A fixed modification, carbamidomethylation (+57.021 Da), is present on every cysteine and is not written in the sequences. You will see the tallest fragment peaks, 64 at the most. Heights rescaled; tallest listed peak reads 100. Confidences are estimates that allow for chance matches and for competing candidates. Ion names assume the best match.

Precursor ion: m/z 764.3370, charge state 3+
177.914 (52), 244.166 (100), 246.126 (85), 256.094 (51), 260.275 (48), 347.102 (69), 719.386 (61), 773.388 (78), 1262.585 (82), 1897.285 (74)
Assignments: 244.166 y2 +PK, 773.388 y7, 1262.585 y11, 347.102 b3 +GEC
Proposed peptides:
1. GECLYCFVTLCDGHTFSPK	60%

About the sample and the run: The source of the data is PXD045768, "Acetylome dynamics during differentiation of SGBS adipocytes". The analysed material came from Homo sapiens. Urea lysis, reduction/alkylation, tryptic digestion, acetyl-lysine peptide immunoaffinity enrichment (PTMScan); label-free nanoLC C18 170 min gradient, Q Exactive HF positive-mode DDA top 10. Recorded for this sample: strain: SGBS; material: differentiating adipocytes (cells); treatment: adipogenic differentiation; extract: acetyl-lysine immunoaffinity enriched peptides. Protease: trypsin. These spectra were measured on Q Exactive HF.